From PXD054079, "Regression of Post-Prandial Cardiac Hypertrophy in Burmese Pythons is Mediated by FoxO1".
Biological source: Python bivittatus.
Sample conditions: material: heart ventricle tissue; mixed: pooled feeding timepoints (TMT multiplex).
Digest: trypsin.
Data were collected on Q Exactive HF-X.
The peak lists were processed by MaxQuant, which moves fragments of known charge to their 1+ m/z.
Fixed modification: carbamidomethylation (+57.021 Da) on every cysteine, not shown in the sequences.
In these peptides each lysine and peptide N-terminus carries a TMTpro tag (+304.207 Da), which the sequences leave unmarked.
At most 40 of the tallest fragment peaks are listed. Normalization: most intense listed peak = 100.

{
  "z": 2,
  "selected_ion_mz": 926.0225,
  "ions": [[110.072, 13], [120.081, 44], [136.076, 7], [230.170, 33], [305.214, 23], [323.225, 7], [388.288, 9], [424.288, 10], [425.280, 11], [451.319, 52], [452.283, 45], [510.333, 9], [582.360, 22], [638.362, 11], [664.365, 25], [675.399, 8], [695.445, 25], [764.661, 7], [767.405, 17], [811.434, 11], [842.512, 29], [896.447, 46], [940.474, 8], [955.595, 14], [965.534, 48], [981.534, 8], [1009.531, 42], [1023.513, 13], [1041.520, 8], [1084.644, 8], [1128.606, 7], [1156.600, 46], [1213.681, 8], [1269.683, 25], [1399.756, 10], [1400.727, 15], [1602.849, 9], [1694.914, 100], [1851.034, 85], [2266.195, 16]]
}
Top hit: FWEELFLMK (very high)
Elemental formula: C78[13C]14H137N13[15N]4O20S | Calculated mass: 1850.0298 Da | Precursor error: +0.4 ppm | Share of listed intensity explained: 63% | Protein: UPF0668 protein C10orf76 homolog (LOC103055574, A0A9F2RC15) | Protein positions: 45-53 | Order taken from the database: none
Identified fragments: 451.32 y1 | 582.36 y2 | 695.45 y3 | 842.51 y4 | 955.60 y5 | 1084.64 y6 | 1213.68 y7 | 1399.76 y8 | 452.28 b1 | 638.36 b2 | 767.41 b3 | 896.45 b4 | 1009.53 b5 | 1156.60 b6 | 1269.68 b7 | 1400.73 b8 | 424.29 a1 | 981.53 a5 | 1128.61 a6 | 1851.03 precursor | 120.08 immonium F | 305.21 cleaved tag